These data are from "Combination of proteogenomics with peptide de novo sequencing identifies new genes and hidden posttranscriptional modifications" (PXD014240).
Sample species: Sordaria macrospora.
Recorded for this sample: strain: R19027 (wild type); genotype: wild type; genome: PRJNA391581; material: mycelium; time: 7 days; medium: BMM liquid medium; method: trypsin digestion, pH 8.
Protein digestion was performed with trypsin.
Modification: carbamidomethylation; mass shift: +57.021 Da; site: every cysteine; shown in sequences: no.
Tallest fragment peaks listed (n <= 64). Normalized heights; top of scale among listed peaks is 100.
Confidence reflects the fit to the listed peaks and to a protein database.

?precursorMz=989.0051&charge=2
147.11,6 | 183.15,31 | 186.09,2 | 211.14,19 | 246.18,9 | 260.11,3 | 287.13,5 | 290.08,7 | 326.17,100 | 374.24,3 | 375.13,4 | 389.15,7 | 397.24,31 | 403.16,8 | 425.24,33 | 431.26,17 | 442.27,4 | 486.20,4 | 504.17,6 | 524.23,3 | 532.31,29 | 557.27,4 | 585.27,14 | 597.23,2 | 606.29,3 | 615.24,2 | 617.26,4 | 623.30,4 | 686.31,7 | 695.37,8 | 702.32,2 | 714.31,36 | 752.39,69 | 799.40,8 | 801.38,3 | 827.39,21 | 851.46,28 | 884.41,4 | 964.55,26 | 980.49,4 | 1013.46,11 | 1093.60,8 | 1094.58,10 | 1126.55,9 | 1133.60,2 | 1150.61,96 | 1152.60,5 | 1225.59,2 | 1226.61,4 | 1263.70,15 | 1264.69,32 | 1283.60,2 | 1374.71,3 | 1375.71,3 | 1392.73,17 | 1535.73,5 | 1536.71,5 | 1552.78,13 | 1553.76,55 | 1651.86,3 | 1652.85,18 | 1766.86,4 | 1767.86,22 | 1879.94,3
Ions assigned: 326.17 b3 | 1150.61 y11 | 752.39 y7 | 714.31 b6 | 425.24 b4 | 183.15 a2 | 397.24 a4 | 532.31 y5 | 851.46 y8 | 964.55 y9 | 827.39 b7 | 211.14 b2 | 1392.73 y13 | 431.26 y4 | 1263.70 y12 | 585.27 b5 | 1552.78 y14 | 1013.46 b9 | 246.18 y2 | 1126.55 b10 | 1093.60 y10 | 695.37 y6 | 403.16 internal CEI | 799.40 a7 | 290.08 internal CE | 686.31 a6 | 389.15 internal VCE | 504.17 internal DVCE | 147.11 y1 | 287.13 internal TGQ | 1535.73 y14-NH3 | 557.27 a5 | 375.13 internal DVC | 980.49 precursor-NH3++ | 1766.86 y16 | 884.41 b8 | 1375.71 y13-NH3 | 1879.94 y17 | 260.11 internal VC | 1374.71 y13-H2O | 374.24 y3 | 186.09 internal GQ
Match: PLDVCEIGELVGYTGQVK (99%)
Elemental formula: C87H141N21O29S | Mass error: +1.6 ppm | Matched intensity: 79% | Cleavages seen: 17 of 17 | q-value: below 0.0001 | Species: Sordaria macrospora | Termini: one end was not made by the enzyme | Residues the ladder does not order: none